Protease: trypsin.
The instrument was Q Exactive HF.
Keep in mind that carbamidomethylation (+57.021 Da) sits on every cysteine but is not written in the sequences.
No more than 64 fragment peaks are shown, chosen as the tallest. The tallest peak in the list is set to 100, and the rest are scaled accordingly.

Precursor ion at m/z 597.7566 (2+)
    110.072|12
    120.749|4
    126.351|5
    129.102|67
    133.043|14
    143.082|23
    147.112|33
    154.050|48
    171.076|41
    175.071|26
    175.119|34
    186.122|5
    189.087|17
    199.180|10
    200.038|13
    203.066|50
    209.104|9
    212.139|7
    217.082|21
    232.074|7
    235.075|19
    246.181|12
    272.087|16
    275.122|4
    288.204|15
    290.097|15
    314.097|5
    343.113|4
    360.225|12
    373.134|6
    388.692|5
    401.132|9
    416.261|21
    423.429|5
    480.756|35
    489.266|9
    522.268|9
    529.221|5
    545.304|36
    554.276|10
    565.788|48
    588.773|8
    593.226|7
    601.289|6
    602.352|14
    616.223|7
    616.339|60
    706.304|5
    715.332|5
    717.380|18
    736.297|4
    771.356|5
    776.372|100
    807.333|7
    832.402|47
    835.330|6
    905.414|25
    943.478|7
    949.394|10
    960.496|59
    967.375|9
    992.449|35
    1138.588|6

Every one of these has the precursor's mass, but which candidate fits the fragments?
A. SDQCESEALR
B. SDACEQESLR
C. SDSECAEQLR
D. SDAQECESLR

Choice C (SDSECAEQLR).

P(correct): 99%
Ions assigned: 133.04 = immonium C(cam), 175.07 = a2, 175.12 = y1, 203.07 = b2, 272.09 = b3-H2O, 288.20 = y2, 290.10 = b3, 388.69 = y6²⁺, 401.13 = b4-H2O, 416.26 = y3, 545.30 = y4, 616.34 = y5, 776.37 = y6, 905.41 = y7, 992.45 = y8